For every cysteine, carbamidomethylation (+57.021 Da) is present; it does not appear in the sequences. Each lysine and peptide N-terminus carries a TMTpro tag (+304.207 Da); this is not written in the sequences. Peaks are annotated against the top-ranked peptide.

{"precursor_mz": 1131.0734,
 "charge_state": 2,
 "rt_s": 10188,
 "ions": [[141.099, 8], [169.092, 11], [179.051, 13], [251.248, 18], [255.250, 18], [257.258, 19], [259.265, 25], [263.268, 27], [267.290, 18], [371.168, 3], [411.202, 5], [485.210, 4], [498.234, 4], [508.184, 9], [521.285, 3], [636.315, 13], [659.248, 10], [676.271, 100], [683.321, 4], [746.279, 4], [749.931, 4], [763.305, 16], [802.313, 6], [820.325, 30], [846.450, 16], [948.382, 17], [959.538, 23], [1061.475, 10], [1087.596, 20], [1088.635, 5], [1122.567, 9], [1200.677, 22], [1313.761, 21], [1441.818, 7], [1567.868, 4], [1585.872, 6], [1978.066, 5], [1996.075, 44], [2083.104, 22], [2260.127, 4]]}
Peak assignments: {"179.051": "y1", "508.184": "y4", "676.271": "y6", "763.305": "y7", "820.325": "y8", "948.382": "y9", "1061.475": "y10", "521.285": "b2", "636.315": "b3", "846.450": "b5", "959.538": "b6", "1087.596": "b7", "1200.677": "b8", "1313.761": "b9", "1441.818": "b10", "1585.872": "b12", "1996.075": "b16", "2083.104": "b17", "659.248": "y6-NH3", "746.279": "y7-NH3", "802.313": "y8-H2O", "1567.868": "b12-H2O", "1978.066": "b16-H2O", "1122.567": "precursor-NH3++", "498.234": "PANQS internal"}
Proposed sequence: TDDPLLQLLQGSPANQSC (very high, 99%)
Monoisotopic mass: 2260.1330 Da
Mass error: -0.3 ppm
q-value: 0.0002
From protein: m7GpppX diphosphatase (Dcps, G3HFJ1)
Residues: 322-339
Protein's organism: Cricetulus griseus
Measured neutral mass: 2260.132 Da
Order not shown by the fragments: T1-D2, P4-L5, P13-A14, N15-Q16

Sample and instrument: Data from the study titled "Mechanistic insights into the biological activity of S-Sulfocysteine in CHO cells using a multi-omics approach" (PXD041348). Derived from Cricetulus griseus. Experimental condition: run type: fraction series; strain: CHO-K1 GS; material: cells; extract: tryptic peptides, high pH reversed-phase fraction; fraction: fraction 2. Digestion of the proteins employed trypsin. Measured on timsTOF Pro.